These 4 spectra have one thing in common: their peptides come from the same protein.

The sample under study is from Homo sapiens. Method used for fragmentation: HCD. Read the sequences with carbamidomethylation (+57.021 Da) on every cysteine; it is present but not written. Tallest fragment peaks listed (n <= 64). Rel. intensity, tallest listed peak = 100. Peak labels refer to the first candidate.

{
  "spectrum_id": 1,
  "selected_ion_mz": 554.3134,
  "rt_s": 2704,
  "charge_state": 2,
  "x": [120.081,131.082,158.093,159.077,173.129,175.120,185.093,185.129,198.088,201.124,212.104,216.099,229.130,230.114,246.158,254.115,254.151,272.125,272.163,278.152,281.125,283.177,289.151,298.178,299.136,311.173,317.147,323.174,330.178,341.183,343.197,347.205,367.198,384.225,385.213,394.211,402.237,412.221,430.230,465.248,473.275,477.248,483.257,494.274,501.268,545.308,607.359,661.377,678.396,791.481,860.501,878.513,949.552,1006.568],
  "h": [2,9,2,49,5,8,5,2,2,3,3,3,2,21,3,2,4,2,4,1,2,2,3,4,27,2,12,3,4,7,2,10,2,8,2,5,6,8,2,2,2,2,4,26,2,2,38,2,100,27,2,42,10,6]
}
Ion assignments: 175.120: y1; 246.158: y2; 347.205: y3; 494.274: y4; 607.359: y5; 678.396: y6; 791.481: y7; 878.513: y8; 949.552: y9; 1006.568: y10; 159.077: b2; 230.114: b3; 317.147: b4; 430.230: b5; 501.268: b6; 158.093: y1-NH3; 229.130: y2-NH3; 330.178: y3-NH3; 477.248: y4-NH3; 860.501: y8-H2O; 212.104: b3-H2O; 299.136: b4-H2O; 412.221: b5-H2O; 483.257: b6-H2O; 131.082: a2; 289.151: a4; 402.237: a5; 473.275: a6; 545.308: parent-H2O^2+; 173.129: int(SI-CO); 185.129: int(IA); 198.088: int(GAS-H2O); 201.124: int(SI); 216.099: int(GAS); 254.151: int(ASI-H2O); 272.163: int(ASI); 343.197: int(ASIA); 120.081: immonium F
Ranked matches:
1. TGASIALFTAR [99%]

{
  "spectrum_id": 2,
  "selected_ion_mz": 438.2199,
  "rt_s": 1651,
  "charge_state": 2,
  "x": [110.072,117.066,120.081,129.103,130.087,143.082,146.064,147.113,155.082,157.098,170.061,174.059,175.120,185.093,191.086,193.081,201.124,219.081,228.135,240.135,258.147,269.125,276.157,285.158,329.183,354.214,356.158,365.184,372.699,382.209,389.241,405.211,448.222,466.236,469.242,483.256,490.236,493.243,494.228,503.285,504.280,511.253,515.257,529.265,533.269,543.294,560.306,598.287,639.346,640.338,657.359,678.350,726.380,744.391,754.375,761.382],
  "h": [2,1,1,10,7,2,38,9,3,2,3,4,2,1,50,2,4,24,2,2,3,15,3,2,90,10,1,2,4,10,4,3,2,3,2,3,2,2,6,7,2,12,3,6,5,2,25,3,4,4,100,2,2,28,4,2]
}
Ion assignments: 147.113: y1; 276.157: y2; 389.241: y3; 503.285: y4; 560.306: y5; 657.359: y6; 329.183: y6^2+; 744.391: y7; 372.699: y7^2+; 219.081: b2; 129.103: y1-H2O; 130.087: y1-NH3; 258.147: y2-H2O; 639.346: y6-H2O; 640.338: y6-NH3; 726.380: y7-H2O; 191.086: a2; 155.082: int(PG); 157.098: int(SP-CO); 185.093: int(SP); 228.135: int(NL); 269.125: int(PGN); 285.158: int(GNL); 356.158: int(SPGN); 382.209: int(PGNL); 511.253: int(PGNLE)
Ranked matches:
1. MSPGNLEK [99%]

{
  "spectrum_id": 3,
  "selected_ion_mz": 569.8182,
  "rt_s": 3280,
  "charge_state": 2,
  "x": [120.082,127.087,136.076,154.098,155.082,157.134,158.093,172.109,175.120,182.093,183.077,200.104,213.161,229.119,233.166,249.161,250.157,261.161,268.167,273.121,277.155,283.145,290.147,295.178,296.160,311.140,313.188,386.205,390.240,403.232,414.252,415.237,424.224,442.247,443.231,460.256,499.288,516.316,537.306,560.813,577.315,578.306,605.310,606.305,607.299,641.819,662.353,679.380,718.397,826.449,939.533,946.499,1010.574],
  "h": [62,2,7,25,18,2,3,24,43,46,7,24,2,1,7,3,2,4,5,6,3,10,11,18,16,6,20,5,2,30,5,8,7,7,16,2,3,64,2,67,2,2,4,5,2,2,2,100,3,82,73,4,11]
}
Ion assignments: 175.120: y1; 290.147: y2; 403.232: y3; 516.316: y4; 679.380: y5; 826.449: y6; 939.533: y7; 1010.574: y8; 200.104: b2; 313.188: b3; 460.256: b4; 158.093: y1-NH3; 273.121: y2-NH3; 386.205: y3-NH3; 499.288: y4-NH3; 662.353: y5-NH3; 182.093: b2-H2O; 183.077: b2-NH3; 295.178: b3-H2O; 296.160: b3-NH3; 442.247: b4-H2O; 443.231: b4-NH3; 605.310: b5-H2O; 718.397: b6-H2O; 946.499: b8-H2O; 172.109: a2; 560.813: parent-H2O^2+; 229.119: int(LD); 233.166: int(LF-CO); 249.161: int(YL-CO); 261.161: int(LF); 277.155: int(YL); 283.145: int(FY-CO); 311.140: int(FY); 390.240: int(YLL); 424.224: int(LFY); 537.306: int(LFYL); 120.082: immonium F; 136.076: immonium Y
Ranked matches:
1. QALFYLLDR [99%]

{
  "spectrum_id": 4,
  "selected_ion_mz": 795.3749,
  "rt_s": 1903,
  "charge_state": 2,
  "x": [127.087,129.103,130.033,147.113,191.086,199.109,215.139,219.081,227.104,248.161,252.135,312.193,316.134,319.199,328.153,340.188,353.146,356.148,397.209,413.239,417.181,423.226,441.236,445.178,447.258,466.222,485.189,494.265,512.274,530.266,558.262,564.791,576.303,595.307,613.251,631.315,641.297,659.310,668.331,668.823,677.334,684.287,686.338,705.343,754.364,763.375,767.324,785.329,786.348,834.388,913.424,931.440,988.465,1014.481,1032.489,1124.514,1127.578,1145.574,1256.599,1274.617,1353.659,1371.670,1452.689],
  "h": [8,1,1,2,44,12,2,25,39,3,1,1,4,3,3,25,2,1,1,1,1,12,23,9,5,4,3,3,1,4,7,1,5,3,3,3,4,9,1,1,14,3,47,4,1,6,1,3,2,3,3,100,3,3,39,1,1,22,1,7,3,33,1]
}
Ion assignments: 147.113: y1; 248.161: y2; 319.199: y3; 447.258: y4; 576.303: y5; 705.343: y6; 834.388: y7; 931.440: y8; 466.222: y8^2+; 1032.489: y9; 1145.574: y10; 1274.617: y11; 1371.670: y12; 686.338: y12^2+; 219.081: b2; 316.134: b3; 445.178: b4; 558.262: b5; 659.310: b6; 129.103: y1-H2O; 913.424: y8-H2O; 1014.481: y9-H2O; 1256.599: y11-H2O; 1353.659: y12-H2O; 677.334: y12-H2O^2+; 252.135: b3-CH4SO; 494.265: b5-CH4SO; 595.307: b6-CH4SO; 641.297: b6-H2O; 191.086: a2; 417.181: a4; 530.266: a5; 631.315: a6; 763.375: parent-CH4SO^2+; 199.109: int(TP); 215.139: int(LT); 227.104: int(PE); 312.193: int(LTP); 328.153: int(TPE); 340.188: int(PEL); 356.148: int(PEE); 441.236: int(PELT); 485.189: int(PEEE); 613.251: int(PEEEQ); 684.287: int(PEEEQA)
Ranked matches:
1. M[Oxidation]APELTPEEEQATK [99%]

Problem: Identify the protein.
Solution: Tyrosine-protein phosphatase non-receptor type 9 (PTPN9, P43378).

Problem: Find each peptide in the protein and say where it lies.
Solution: MAPELTPEEEQATK (11-24), TGASIALFTAR (105-115), QALFYLLDR (129-137), MSPGNLEK (323-330).

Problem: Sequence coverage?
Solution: Together they cover 42 out of 593 residues (7%).